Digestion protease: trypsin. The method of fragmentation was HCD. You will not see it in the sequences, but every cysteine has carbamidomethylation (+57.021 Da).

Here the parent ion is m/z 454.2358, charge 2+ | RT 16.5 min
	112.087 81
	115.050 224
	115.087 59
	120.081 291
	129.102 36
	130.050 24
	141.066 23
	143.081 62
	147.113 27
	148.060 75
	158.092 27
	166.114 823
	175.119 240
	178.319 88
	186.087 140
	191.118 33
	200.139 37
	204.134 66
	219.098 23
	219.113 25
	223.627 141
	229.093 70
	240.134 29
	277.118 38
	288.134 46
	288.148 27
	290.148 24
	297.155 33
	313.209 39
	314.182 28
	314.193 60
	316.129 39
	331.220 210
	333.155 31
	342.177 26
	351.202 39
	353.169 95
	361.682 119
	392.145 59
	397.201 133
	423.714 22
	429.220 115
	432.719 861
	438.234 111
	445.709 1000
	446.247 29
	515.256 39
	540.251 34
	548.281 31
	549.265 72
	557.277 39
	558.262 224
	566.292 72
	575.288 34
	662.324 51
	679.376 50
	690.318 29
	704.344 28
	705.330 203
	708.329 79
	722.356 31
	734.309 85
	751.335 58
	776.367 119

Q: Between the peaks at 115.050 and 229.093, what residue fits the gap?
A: Subtraction gives 114.043, which matches the residue mass of asparagine (N) (114.043).

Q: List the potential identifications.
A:
1. GGNIQSFGK, 99%

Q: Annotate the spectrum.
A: immonium F = 120.081, b2 = 115.050, y4 = 438.234, y5 = 566.292, y5-NH3 = 549.265, b3 = 229.093, y2 = 204.134, y6 = 679.376, y3 = 351.202, y1-H2O = 129.102, y5-H2O = 548.281, a4 = 314.182, y1 = 147.113, b4 = 342.177

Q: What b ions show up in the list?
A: b2, b3 and b4.

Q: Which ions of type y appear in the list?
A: y1, y2, y3, y4, y5 and y6.

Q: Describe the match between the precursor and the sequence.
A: We calculate m/z 454.2352, so the error is +1.2 ppm.